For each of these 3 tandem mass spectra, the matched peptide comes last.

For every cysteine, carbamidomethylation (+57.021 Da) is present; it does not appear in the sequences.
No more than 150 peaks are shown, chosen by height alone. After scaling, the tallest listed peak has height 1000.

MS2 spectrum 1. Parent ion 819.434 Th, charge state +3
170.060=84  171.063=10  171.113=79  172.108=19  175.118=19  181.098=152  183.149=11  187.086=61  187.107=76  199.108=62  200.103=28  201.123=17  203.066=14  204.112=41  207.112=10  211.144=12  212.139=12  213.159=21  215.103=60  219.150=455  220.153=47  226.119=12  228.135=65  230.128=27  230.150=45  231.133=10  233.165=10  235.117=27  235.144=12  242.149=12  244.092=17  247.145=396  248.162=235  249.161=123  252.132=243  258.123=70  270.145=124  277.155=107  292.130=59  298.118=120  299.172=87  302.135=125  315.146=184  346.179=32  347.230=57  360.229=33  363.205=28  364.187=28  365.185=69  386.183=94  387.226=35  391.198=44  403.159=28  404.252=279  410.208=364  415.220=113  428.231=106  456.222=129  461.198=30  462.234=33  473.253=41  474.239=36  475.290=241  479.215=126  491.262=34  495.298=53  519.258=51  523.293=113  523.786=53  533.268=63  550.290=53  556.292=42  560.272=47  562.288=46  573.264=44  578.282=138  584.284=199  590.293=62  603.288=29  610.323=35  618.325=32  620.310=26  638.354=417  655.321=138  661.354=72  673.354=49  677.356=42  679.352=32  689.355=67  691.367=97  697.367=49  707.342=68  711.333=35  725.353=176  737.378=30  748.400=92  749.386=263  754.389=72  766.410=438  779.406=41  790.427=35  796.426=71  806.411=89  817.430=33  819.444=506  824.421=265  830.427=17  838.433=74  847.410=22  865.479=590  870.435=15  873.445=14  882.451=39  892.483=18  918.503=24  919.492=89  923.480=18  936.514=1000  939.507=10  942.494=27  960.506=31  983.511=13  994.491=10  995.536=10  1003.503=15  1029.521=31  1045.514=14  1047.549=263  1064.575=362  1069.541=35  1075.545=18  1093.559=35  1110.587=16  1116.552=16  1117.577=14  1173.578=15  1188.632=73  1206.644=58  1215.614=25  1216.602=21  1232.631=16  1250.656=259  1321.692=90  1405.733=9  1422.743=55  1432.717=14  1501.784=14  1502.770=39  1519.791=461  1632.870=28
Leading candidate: FVYLSDVLPTAWQAVQYAGVTK (99%)
Theoretical neutral mass: 2455.2787 Da
Share of listed intensity explained: 75%
Source protein: Formaldehyde dismutase (fdm1, A0ABY3YVS7)
Location: 157-178
Precursor neutral mass: 2455.280 Da
Peaks accounted for: y9 at 936.51, y8 at 865.48, y14 at 1519.79, a2 at 219.15, y7 at 766.41, y6 at 638.35, b2 at 247.15, b3 at 410.21, y10 at 1064.58, y4 at 404.25, b7 at 824.42, y10-NH3 at 1047.55, y7-NH3 at 749.39, y11 at 1250.66, y5 at 475.29, y2 at 248.16, internal PTAWQ at 584.28, internal WQ at 315.15, b6 at 725.35, internal PT-H2O at 181.10, internal PTAWQA at 655.32, internal PTAW at 456.22, internal YLSD at 479.22, internal SDV at 302.14, internal PTA at 270.15, internal YL-CO at 249.16, internal LSDV at 415.22, b4 at 523.29, internal YL at 277.16, internal AWQ at 386.18, y7-H2O at 748.40, y12 at 1321.69, b7-H2O at 806.41, b8-H2O at 919.49, internal QAV at 299.17, internal AV at 171.11, internal DV-CO at 187.11, b11-H2O at 1188.63, y12++ at 661.35, a7 at 796.43, internal AW at 258.12, b6-H2O at 707.34, internal VQ at 228.14, internal PT at 199.11, internal DV at 215.10, internal QY at 292.13, b11 at 1206.64, y3 at 347.23, y13 at 1422.74, y10-H2O++ at 523.79, a4 at 495.30, a2 isotope at 220.15, y2-H2O at 230.15, internal VQY at 391.20, b13-H2O at 1502.77, b5 at 610.32, y4-NH3 at 387.23, internal AVQY at 462.23, internal YLS-H2O at 346.18, internal QA at 200.10, internal YLS at 364.19, y15 at 1632.87, internal AW-CO at 230.13, y9-H2O at 918.50, internal VL at 213.16, internal QA-CO at 172.11, internal LS at 201.12, internal SD at 203.07, y14-H2O at 1501.78, internal LP at 211.14, internal LP-CO at 183.15, internal AW-CO isotope at 231.13

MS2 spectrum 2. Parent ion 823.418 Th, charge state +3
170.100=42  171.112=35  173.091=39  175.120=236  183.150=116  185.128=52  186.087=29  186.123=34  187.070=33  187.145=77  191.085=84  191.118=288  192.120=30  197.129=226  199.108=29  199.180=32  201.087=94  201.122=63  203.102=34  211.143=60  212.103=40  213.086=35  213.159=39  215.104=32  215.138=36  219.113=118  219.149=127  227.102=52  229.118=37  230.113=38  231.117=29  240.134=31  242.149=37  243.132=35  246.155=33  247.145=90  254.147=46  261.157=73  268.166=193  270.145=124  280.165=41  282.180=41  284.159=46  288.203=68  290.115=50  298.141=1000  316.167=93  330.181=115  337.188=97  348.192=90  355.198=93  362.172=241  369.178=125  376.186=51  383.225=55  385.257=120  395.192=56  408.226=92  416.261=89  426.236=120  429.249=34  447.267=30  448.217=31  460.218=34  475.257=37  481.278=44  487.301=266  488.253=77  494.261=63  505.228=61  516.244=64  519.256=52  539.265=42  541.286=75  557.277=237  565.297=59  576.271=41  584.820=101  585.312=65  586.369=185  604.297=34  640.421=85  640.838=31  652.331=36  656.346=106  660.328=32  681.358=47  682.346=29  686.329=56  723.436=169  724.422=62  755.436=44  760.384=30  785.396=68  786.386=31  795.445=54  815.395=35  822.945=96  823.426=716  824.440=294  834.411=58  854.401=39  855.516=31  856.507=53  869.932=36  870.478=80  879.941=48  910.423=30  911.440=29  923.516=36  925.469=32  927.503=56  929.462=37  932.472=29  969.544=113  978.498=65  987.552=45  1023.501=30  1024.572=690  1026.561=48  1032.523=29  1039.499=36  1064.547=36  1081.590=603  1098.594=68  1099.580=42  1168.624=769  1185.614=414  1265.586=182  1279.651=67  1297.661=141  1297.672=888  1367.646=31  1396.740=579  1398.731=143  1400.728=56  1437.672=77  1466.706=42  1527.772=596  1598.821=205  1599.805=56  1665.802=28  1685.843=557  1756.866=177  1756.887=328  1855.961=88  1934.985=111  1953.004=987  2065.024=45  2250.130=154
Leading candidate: AFPAEPVASAMVESGPGFHVAQLR (99%)
Theoretical neutral mass: 2467.2318 Da
Share of listed intensity explained: 57%
Source protein: Uncharacterized protein (SRIMR7_37295, A0ABY3ZEM1)
Location: 20-43
Precursor neutral mass: 2467.232 Da
Peaks accounted for: internal PAE at 298.14, y19 at 1953.00, y11 at 1168.62, y9 at 1024.57, y10 at 1081.59, y14 at 1527.77, y13 at 1396.74, y16 at 1685.84, y17 at 1756.89, a2 at 191.12, y4 at 487.30, internal PVASAM at 557.28, y1 at 175.12, internal PV at 197.13, y15 at 1598.82, internal PVA at 268.17, y5 at 586.37, y6 at 723.44, y22 at 2250.13, y12 at 1297.66, internal PVASA at 426.24, b2 at 219.11, y19-H2O at 1934.99, y11++ at 584.82, internal AE at 201.09, internal PVAS at 355.20, b3 at 316.17, y3 at 416.26, y18 at 1855.96, a5 at 488.25, y2 at 288.20, y12-H2O at 1279.65, b5 at 516.24, internal PAEPV at 494.26, internal VE-CO at 201.12, internal PAEPVA at 565.30, y16-H2O++ at 834.41, y8 at 927.50, internal PAEP at 395.19, internal EP at 227.10, internal SAM at 290.12, y20-NH3 at 2065.02, internal GPG at 212.10, internal AE-CO at 173.09, internal ASA at 230.11, internal VE at 229.12, internal QL at 242.15, y17-H2O++ at 869.93, internal VA at 171.11, a2 isotope at 192.12, internal EP-CO at 199.11, internal MV at 231.12, y20-H2O++ at 1032.52

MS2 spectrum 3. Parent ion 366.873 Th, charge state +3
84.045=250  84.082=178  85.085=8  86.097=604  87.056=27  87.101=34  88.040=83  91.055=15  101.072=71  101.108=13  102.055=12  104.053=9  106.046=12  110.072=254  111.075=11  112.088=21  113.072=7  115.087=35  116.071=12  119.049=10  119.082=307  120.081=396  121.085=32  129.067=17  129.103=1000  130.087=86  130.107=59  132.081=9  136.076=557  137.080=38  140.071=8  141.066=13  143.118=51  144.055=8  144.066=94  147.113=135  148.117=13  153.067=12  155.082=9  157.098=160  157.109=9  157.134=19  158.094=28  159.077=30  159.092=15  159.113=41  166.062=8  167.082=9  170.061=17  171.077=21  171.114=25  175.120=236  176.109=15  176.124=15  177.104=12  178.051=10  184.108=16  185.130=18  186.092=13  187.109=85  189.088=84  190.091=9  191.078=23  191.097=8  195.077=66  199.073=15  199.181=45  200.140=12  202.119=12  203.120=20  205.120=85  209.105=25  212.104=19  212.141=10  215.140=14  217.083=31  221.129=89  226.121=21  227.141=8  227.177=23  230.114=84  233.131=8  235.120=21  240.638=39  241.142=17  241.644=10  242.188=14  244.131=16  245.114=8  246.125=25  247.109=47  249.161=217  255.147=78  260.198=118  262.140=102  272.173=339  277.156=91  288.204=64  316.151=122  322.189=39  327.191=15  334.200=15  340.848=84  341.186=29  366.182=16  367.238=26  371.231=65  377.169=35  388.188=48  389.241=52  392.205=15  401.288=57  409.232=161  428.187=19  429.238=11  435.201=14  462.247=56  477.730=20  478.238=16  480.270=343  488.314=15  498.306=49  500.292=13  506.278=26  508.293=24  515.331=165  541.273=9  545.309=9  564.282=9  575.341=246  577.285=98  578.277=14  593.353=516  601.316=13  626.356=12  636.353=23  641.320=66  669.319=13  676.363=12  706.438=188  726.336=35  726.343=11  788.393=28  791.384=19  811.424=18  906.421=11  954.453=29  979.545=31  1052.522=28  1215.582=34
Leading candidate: TQYLLAHPR (99%)
Theoretical neutral mass: 1097.5982 Da
Share of listed intensity explained: 40%
Source protein: Major membrane protein I (mmpI3, A0ABY3YTV6)
Location: 345-353
Precursor neutral mass: 1097.597 Da
Peaks accounted for: immonium L/I at 86.10, immonium Y at 136.08, y5 at 593.35, y4 at 480.27, y2 at 272.17, immonium H at 110.07, immonium Q-NH3 at 84.05, y1 at 175.12, y6 at 706.44, y3 at 409.23, y3++ at 205.12, b2 at 230.11, y2-NH3 at 255.15, immonium Q at 101.07, internal LAH at 322.19, y4++ at 240.64, immonium Y isotope at 137.08, immonium L/I isotope at 87.10, y1-NH3 at 158.09, immonium R-NH3 at 112.09, b2-H2O at 212.10, y4++ isotope at 241.14, y3-NH3 at 392.21, y1 isotope at 176.12, a2 at 202.12, immonium H isotope at 111.08, y4++ 2nd isotope at 241.64, y1-H2O at 157.11

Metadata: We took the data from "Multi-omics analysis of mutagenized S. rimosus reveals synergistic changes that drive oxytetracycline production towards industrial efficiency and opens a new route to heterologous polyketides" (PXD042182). Origin (species): Streptomyces rimosus subsp. rimosus. The protease here was trypsin. Run on Q Exactive HF. Fragment m/z values are singly charged equivalents where a charge could be assigned, and as recorded otherwise.